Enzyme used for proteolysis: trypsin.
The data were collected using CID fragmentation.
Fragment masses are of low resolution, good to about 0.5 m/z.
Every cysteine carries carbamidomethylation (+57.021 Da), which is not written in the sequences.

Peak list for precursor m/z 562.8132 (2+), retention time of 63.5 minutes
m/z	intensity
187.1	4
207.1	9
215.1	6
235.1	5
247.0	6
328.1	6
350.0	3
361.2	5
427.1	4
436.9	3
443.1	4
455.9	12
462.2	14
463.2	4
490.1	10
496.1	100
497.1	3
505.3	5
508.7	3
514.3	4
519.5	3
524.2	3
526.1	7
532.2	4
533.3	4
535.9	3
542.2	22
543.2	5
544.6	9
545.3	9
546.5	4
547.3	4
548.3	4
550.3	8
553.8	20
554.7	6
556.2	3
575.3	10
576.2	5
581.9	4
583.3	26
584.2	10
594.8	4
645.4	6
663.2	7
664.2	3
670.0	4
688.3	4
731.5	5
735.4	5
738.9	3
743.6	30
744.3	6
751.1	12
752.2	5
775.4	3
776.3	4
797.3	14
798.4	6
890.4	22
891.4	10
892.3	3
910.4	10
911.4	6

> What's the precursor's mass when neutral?
Multiplying (m/z − 1.00728) by 2 gives a neutral mass of 1123.612 Da.

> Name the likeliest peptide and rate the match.
SFDSLLTTLK (prob. 0.99)

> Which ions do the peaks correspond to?
361.2 y3; 462.2 y4; 575.3 y5; 688.3 y6; 775.4 y7; 890.4 y8; 235.1 b2; 350.0 b3; 550.3 b5; 663.2 b6; 532.2 b5-H2O; 207.1 a2; 553.8 p-H2O(2+); 463.2 y4 iso1; 576.2 y5 iso1; 664.2 b6 iso1; 891.4 y8 iso1

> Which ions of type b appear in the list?
b2, b3, b5 and b6.